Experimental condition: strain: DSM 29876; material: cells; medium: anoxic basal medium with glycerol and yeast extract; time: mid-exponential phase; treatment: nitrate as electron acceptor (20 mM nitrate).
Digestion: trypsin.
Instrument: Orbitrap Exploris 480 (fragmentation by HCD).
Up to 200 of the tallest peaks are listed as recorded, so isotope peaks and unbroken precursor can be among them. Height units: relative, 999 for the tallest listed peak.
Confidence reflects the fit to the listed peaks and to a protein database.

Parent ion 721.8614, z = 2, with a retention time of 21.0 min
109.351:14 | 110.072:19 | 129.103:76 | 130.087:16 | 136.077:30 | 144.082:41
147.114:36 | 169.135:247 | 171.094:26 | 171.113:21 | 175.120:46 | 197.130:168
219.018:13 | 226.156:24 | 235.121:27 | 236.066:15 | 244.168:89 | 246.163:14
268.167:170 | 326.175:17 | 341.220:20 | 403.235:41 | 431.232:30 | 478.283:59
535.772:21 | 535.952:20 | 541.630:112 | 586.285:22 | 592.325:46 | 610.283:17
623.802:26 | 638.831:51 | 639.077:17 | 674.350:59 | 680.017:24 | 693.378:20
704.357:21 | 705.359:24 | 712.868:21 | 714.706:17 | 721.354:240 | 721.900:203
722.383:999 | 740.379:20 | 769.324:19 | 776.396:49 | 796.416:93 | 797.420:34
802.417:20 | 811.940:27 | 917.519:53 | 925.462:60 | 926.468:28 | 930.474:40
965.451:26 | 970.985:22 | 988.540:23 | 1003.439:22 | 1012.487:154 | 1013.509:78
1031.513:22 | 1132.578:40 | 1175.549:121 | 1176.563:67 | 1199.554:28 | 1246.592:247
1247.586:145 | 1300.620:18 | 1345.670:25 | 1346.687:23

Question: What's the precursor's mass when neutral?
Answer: Taking the proton mass 1.00728 off the m/z and then multiplying by 2 gives 1441.708 Da.

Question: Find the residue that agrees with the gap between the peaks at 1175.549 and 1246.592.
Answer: That is a gap of 71.043, so it matches alanine (A) (residue mass 71.037).

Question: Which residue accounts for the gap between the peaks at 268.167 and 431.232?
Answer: A difference of 163.065 is observed; it matches tyrosine (Y), residue mass 163.063.

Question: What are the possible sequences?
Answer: PVAYSEGFNPHPK 99%

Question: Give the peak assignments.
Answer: 169.14 (a2); 1246.59 (y11); 268.17 (b3); 197.13 (b2); 1012.49 (y9); 1247.59 (y11 iso1); 1175.55 (y10); 796.42 (y7); 244.17 (y2); 129.10 (y1-H2O); 925.46 (y8); 478.28 (y4); 592.33 (y5); 403.24 (a4); 147.11 (y1); 797.42 (y7 iso1); 136.08 (imm Y); 431.23 (b4); 926.47 (y8 iso1); 1199.55 (b11); 235.12 (internal PH); 965.45 (b9); 623.80 (y11++); 1345.67 (y12); 226.16 (y2-H2O); 171.11 (internal VA); 110.07 (imm H); 130.09 (y1-NH3)